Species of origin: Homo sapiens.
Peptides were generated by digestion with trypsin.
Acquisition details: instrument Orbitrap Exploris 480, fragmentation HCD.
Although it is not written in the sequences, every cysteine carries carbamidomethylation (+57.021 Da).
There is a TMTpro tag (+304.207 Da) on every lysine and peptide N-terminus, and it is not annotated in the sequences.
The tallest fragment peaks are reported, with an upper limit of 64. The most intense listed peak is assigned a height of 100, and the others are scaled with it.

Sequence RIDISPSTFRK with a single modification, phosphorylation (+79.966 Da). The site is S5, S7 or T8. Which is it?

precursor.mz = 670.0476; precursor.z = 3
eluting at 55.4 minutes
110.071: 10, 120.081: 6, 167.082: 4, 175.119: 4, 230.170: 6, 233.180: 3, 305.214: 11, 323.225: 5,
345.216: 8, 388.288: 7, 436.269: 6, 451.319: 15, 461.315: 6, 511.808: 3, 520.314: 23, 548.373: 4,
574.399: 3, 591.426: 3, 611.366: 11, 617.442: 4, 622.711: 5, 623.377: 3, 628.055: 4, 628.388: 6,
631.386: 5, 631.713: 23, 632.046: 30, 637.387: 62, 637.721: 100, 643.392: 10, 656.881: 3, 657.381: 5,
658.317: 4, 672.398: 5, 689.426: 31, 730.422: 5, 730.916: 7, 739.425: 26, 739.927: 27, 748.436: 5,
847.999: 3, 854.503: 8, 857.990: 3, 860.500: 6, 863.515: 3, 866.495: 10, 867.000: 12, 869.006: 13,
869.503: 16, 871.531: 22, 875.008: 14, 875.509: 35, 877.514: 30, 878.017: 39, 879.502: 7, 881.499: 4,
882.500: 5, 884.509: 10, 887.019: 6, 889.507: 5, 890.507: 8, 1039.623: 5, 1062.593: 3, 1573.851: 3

Site assignment: S5 (RIDIS[+79.9663]PSTFRK). Looking at y6²⁺ at 520.314 and y6 at 1039.623, the match is with S5, not with S7. Ion evidence (y6²⁺ at 520.314 and y6 at 1039.623) fits S5, not T8.

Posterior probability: 0.99
Peak assignments: 120.08 [Imm-F], 305.21 [cleaved tag], 345.22 [b3²⁺], 436.27 [b5-H3PO4²⁺], 451.32 [y1], 461.32 [b1], 520.31 [y6²⁺], 574.40 [b2], 611.37 [y8-H3PO4²⁺], 637.39 [parent-H3PO4³⁺], 637.72 [parent-H3PO4³⁺ iso1], 672.40 [b3-NH3], 689.43 [b3], 730.42 [b10-H3PO4²⁺], 871.53 [b5-H3PO4], 1039.62 [y6]